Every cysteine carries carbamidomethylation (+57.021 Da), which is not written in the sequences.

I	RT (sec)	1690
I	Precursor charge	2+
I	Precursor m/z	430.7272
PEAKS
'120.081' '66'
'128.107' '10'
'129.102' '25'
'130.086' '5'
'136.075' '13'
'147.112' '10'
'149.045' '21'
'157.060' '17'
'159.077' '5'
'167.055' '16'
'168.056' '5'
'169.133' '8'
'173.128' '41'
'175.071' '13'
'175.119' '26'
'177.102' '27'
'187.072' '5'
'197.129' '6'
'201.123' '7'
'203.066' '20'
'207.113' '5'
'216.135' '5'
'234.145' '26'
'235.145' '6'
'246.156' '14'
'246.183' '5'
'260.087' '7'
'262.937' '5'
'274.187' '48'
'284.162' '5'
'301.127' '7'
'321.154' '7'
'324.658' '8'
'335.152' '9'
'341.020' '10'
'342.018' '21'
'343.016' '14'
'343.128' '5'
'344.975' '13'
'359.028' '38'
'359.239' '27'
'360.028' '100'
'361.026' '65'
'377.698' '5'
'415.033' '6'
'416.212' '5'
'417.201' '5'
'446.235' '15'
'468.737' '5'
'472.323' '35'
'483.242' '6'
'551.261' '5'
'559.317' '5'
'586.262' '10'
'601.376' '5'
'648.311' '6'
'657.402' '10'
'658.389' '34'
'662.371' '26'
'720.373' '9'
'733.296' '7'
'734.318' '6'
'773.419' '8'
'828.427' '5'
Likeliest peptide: SDGQ(deam)LLAR [very strong, 99%]
Modified residues: deamidation on Q4; Calculated mass: 859.4399 Da; Precursor mass error: -0.1 ppm; Explained intensity: 18%; Cleavages seen: 7 of 7; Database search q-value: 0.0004; Source protein: Biotinidase (A0A8C4ELY3); Precursor neutral mass: 859.440 Da; Residues the ladder does not order: none
What each peak is: [(175.071, "a2"), (175.119, "y1"), (203.066, "b2"), (246.156, "y2"), (260.087, "b3"), (359.239, "y3"), (472.323, "y4"), (658.389, "y6"), (773.419, "y7")]

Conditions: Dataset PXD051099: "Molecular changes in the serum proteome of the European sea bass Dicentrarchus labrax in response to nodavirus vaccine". The sample material stems from Dicentrarchus labrax. Conditions of this sample: material: blood serum. The digesting enzyme was trypsin. Which instrument? Orbitrap Exploris 480.